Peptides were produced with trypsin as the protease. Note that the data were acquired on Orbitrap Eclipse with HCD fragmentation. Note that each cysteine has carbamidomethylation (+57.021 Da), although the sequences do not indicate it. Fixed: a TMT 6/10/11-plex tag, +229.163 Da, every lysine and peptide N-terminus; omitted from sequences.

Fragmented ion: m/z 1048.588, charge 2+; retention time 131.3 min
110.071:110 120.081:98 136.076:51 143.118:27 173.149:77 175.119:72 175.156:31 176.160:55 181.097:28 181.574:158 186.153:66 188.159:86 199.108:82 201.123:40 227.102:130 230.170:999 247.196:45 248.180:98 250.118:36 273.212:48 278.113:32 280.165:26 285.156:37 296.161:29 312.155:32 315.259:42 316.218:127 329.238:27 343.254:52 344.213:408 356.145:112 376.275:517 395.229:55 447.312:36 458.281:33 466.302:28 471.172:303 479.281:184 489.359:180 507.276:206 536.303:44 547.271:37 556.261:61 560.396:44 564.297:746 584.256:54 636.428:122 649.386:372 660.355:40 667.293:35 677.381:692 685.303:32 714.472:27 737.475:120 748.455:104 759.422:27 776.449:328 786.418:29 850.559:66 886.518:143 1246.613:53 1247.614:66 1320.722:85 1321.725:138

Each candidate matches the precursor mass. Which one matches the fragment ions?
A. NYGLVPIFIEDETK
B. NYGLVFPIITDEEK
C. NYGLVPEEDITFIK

C
Counting the matched b and y ions gives 7 for A, 7 for B and 12 for C.

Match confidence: confident
Annotation:
| m/z | ion |
|---|---|
| 376.275 | y1 |
| 489.359 | y2 |
| 636.428 | y3 |
| 737.475 | y4 |
| 850.559 | y5 |
| 1320.722 | y9 |
| 344.213 | b1 |
| 507.276 | b2 |
| 564.297 | b3 |
| 677.381 | b4 |
| 776.449 | b5 |
| 1246.613 | b9 |
| 547.271 | b3-NH3 |
| 660.355 | b4-NH3 |
| 759.422 | b5-NH3 |
| 316.218 | a1 |
| 479.281 | a2 |
| 536.303 | a3 |
| 649.386 | a4 |
| 748.455 | a5 |
| 199.108 | internal PE-CO |
| 227.102 | internal PE |
| 356.145 | internal PEE |
| 471.172 | internal PEED |
| 584.256 | internal PEEDI |
| 685.303 | internal PEEDIT |
| 120.081 | imm(F) |
| 136.076 | imm(Y) |
| 230.170 | intact tag |
| 1247.614 | b9 isotope |
| 1321.725 | y9 isotope |